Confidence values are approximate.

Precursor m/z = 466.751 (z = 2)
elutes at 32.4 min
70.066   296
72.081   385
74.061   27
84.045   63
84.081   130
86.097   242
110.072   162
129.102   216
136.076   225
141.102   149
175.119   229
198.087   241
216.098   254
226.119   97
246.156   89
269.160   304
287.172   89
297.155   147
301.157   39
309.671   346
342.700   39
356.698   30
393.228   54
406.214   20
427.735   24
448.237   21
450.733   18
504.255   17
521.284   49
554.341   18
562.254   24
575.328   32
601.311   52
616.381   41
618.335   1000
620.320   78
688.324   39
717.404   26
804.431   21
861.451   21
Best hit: AGSVPQAFR 0.98
PTMs: none
Theoretical neutral mass: 931.4876 Da
Share of listed intensity explained: 62%
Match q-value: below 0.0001
Order taken from the database: A7-F8
Ion assignments: 70.066 = Imm-P, 72.081 = Imm-V, 84.045 = Imm-Q-NH3, 175.119 = y1, 198.087 = b3-H2O, 216.098 = b3, 226.119 = int(PQ), 297.155 = b4-H2O, 301.157 = y5-NH3++, 309.671 = y5++, 393.228 = y3, 504.255 = y4-NH3, 521.284 = y4, 601.311 = y5-NH3, 618.335 = y5, 717.404 = y6, 804.431 = y7, 861.451 = y8

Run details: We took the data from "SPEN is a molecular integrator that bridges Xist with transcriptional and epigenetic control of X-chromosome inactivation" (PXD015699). The biological source of the sample is Mus musculus. Experimental condition: material: nuclear extract; extract: GFP-trap immunoprecipitate. Peptides were generated by digestion with trypsin. Tandem mass spectra were obtained on Q Exactive HF-X by means of HCD fragmentation.